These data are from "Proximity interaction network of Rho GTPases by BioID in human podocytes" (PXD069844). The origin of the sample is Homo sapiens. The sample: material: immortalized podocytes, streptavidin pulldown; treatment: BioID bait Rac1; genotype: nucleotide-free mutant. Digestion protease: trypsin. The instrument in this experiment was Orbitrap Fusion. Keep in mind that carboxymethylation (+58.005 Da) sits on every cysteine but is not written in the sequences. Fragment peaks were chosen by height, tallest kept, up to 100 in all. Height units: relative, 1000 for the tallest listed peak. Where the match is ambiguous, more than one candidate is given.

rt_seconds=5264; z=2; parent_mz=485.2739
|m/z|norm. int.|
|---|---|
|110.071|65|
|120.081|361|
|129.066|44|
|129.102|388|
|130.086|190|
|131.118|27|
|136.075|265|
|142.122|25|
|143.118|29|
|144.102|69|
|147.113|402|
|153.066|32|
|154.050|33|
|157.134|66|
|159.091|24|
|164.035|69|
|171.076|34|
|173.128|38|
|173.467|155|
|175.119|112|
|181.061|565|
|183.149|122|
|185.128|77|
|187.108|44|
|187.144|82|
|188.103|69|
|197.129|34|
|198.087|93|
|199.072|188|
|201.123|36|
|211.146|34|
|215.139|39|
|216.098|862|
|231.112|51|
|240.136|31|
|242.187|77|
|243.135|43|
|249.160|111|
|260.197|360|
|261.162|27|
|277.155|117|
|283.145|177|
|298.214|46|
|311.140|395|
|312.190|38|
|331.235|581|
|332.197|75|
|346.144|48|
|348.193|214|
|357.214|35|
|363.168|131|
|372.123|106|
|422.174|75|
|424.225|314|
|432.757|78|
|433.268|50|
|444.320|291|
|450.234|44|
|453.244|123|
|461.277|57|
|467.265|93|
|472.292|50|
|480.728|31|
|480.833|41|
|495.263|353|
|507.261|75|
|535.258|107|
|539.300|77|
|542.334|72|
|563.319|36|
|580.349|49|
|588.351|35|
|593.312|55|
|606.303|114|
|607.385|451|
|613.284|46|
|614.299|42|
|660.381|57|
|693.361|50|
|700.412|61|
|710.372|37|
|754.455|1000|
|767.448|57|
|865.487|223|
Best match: SQFYIALK, confident
Modified residues: none | Calculated monoisotopic mass: 968.5331 Da | Backbone bonds with an ion: 6 of 7 | Organism: Homo sapiens | Observed mass: 968.533 Da | Order not fixed by the main ion series: S1-Q2
Fragment matches: 120.081 imm. F; 129.102 y1-18; 130.086 y1-17; 136.075 imm. Y; 147.113 y1; 157.134 internal IA-28; 185.128 internal IA; 188.103 a2; 198.087 b2-18; 199.072 b2-17; 216.098 b2; 242.187 y2-18; 249.160 internal YI-28; 260.197 y2; 277.155 internal YI; 283.145 internal FY-28; 298.214 internal IAL; 311.140 internal FY; 331.235 y3; 346.144 b3-17; 348.193 internal YIA; 363.168 b3; 424.225 internal FYI; 444.320 y4; 461.277 internal YIAL; 495.263 internal FYIA; 607.385 y5; 754.455 y6; 865.487 y7-17